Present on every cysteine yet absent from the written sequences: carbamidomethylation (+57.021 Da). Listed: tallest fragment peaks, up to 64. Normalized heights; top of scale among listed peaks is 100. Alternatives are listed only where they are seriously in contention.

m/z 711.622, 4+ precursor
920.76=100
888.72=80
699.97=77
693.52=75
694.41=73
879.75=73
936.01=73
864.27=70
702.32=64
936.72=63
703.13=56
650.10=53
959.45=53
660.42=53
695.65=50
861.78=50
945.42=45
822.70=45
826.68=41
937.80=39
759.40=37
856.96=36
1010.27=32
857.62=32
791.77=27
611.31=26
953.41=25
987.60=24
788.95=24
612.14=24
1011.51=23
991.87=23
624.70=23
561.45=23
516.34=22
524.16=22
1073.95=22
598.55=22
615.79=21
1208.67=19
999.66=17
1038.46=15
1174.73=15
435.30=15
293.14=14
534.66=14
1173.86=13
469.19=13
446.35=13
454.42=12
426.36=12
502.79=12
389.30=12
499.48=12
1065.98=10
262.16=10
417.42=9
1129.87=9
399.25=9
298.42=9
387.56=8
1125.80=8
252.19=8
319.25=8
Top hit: unknown
Observed mass: 2842.459 Da

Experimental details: organism=Staphylococcus aureus subsp. aureus str. Newman. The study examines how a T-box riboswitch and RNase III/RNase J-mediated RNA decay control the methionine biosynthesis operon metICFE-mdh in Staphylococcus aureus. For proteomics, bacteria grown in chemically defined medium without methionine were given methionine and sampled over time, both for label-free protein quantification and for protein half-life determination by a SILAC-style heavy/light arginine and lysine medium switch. Sample details: strain: Newman; material: cells; medium: chemically defined medium without methionine; treatment: methionine addition after methionine deprivation; dose: 10 mM methionine. Digestion protease: trypsin. The fragment scans are low resolution (about ±0.5 m/z).